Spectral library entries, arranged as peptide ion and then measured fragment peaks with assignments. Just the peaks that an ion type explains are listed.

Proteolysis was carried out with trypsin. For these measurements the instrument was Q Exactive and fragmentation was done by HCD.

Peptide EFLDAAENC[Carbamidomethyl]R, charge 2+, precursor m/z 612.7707
86.097(93.7) <imm(L/I)>
102.055(7.6) <a1>
112.087(1.8) <imm(R-NH3)>
115.087(1.7) <internal AA-CO>
120.081(39.9) <imm(F)>
133.043(1.5) <imm(C(cam))>
143.081(2.2) <internal AA>
158.092(2.3) <y1-NH3>
159.076(4.0) <internal DA-CO>
175.119(12.8) <y1>
187.071(4.8) <internal DA>
201.087(3.0) <internal AE>
201.123(7.0) <internal LD-CO>
229.118(20.7) <internal LD>
233.165(7.5) <internal FL-CO>
244.092(1.2) <internal EN>
249.123(100.0) <a2>
258.108(2.9) <internal DAA>
259.107(19.9) <b2-H2O>
261.160(2.6) <internal FL>
272.124(1.2) <internal AAE>
277.118(44.1) <b2>
300.155(5.0) <internal LDA>
318.123(5.4) <y2-NH3>
325.140(1.2) <y5^2+>
335.149(6.2) <y2>
372.192(12.5) <b3-H2O>
376.187(2.7) <internal FLD>
432.166(5.4) <y3-NH3>
449.192(20.6) <y3>
487.219(13.4) <b4-H2O>
558.255(3.1) <b5-H2O>
560.225(3.6) <y4-H2O>
578.235(33.0) <y4>
631.261(1.4) <y5-H2O>
632.244(2.4) <y5-NH3>
649.272(53.0) <y5>
703.282(1.6) <y6-NH3>
720.308(59.8) <y6>
817.324(4.1) <y7-H2O>
818.312(4.4) <y7-NH3>
835.335(79.2) <y7>
930.408(1.4) <y8-H2O>
948.420(36.5) <y8>
1095.485(1.5) <y9>
Confidence: 0.99

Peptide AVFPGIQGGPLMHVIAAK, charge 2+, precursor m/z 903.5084
129.102(17.9) <y1-H2O>
130.086(10.0) <y1-NH3>
143.118(35.1) <a2>
147.113(19.8) <y1>
171.112(43.7) <b2>
200.139(5.6) <y2-H2O>
218.150(23.7) <y2>
268.165(44.5) <internal PGI>
289.186(45.2) <y3>
300.170(6.1) <b3-H2O>
302.149(25.9) <internal FPG>
318.181(13.6) <b3>
325.186(7.0) <internal GGPL>
350.218(5.5) <internal HVI>
387.238(20.8) <a4>
396.223(40.9) <internal PGIQ>
402.270(34.9) <y4>
415.233(11.2) <b4>
453.244(5.3) <internal PGIQG>
472.255(9.6) <b5>
501.338(16.0) <y5>
510.266(5.5) <internal PGIQGG>
557.345(7.9) <a6>
578.311(5.5) <internal PLMHV>
585.339(7.1) <b6>
602.831(14.0) <y12-NH3^2+>
611.342(5.3) <y12^2+>
638.397(22.0) <y6>
696.393(6.1) <y14^2+>
736.412(9.2) <y15-NH3^2+>
744.920(71.0) <y15^2+>
745.421(100.0) <y15^2+ iso1>
769.439(10.4) <y7>
818.454(15.7) <y16^2+>
818.956(23.6) <y16^2+ iso1>
979.574(20.4) <y9>
1036.596(17.1) <y10>
1093.617(56.9) <y11>
1204.652(31.8) <y12-NH3>
1221.676(23.5) <y12>
1222.672(24.3) <y12 iso1>
1334.765(5.5) <y13>
1391.781(13.1) <y14>
1392.784(14.8) <y14 iso1>
1488.834(32.0) <y15>
1489.836(39.1) <y15 iso1>
Confidence: 0.99

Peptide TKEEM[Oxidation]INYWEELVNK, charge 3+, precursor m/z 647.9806
136.075(67.8) <imm(Y)>
147.113(15.9) <y1>
159.091(100.0) <imm(W)>
214.118(7.9) <internal VN>
215.139(9.1) <internal EL-CO>
228.134(8.8) <internal IN>
230.149(16.7) <b2>
231.097(4.6) <internal EE-CO>
241.081(7.2) <internal EE-H2O>
243.133(8.7) <internal EL>
243.145(6.2) <y2-H2O>
244.128(23.4) <y2-NH3>
250.118(10.6) <internal NY-CO>
259.092(22.5) <internal EE>
261.155(79.2) <y2>
278.113(7.6) <internal NY>
316.129(13.0) <internal WE>
318.138(9.2) <b5^2+>
322.155(9.6) <internal YW-CO>
341.181(4.9) <b3-H2O>
342.202(5.1) <internal ELV>
350.149(6.9) <internal YW>
354.165(11.8) <internal EEL-H2O>
359.192(9.2) <b3>
360.223(29.3) <y3>
372.176(17.8) <internal EEL>
388.116(20.3) <internal EEM[Oxidation]-H2O>
391.194(4.6) <internal INY>
406.127(15.5) <internal EEM[Oxidation]>
431.703(5.0) <b7^2+>
445.171(13.3) <internal WEE>
450.725(9.0) <y7-NH3^2+>
470.223(7.7) <b4-H2O>
471.243(5.4) <internal EELV>
473.308(23.5) <y4>
488.235(8.4) <b4>
513.234(8.5) <b8^2+>
558.256(6.9) <internal WEEL>
571.271(20.3) <b5-CH4SO>
584.341(5.8) <y5-H2O>
602.350(37.8) <y5>
617.260(4.6) <b5-H2O>
635.270(26.6) <b5>
684.356(7.4) <b6-CH4SO>
713.384(12.7) <y6-H2O>
720.360(6.3) <a6>
730.347(4.5) <b6-H2O>
731.392(72.2) <y6>
748.352(15.7) <b6>
798.398(5.9) <b7-CH4SO>
862.396(25.6) <b7>
917.471(49.3) <y7>
1008.440(5.3) <b8-NH3>
1025.456(19.6) <b8>
1080.535(10.5) <y8>
1081.538(11.0) <y8 iso1>
Confidence: 0.99